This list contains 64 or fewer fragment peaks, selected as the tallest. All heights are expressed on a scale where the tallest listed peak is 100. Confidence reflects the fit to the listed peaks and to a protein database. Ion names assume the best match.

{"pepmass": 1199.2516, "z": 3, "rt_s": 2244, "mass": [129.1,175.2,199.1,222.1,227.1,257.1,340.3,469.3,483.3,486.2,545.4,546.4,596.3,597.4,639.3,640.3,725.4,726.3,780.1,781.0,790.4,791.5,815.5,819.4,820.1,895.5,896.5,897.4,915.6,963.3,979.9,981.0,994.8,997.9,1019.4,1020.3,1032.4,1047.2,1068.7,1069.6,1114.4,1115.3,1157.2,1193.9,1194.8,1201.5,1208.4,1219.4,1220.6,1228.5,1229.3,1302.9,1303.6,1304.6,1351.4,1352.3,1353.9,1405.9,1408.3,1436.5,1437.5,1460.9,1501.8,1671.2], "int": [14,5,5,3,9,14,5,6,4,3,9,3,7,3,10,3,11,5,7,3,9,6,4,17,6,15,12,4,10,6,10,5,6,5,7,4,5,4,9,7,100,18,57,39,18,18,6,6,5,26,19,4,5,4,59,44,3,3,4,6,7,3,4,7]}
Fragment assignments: 175.2 y1+ +R; 545.4 y4+ +ELQ; 1303.6 y11+; 915.6 y16++; 1302.9 y23++; 1351.4 y24++ +P; 1436.5 y26++ +GL; 257.1 b2+ +KK; 129.1 b2++; 483.3 b4+ +PE; 596.3 b5+ +I; 725.4 b6+ +E; 895.5 b8+ +GL; 819.4 b15++; 1047.2 b19++; 979.9 y17++ or b27+++; 546.4 y4+ 13C; 597.4 b5+ 13C; 726.3 b6+ 13C; 1304.6 y11+ 13C
Candidate peptides:
#1 KKPEIEGLPSEGDQEERLGAEPTSETQDELQR: 90%
Modified residues: none
Formula: C149H243N43O60
Monoisotopic mass: 3594.7285 Da
Mass error: +1.2 ppm
Bonds covered: 12 of 31
From protein: Nuclear valosin-containing protein-like (Nvl, Q9DBY8)
Protein positions: 498-529
Species: Mus musculus
Neutral mass: 3594.733 Da

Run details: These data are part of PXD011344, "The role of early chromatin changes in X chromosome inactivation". This sample is of Mus musculus origin. Protein cleavage by trypsin. The peptide ions were fragmented by HCD; the mass spectrometer was Orbitrap Fusion. Expect fragment mass errors of up to 0.5 m/z.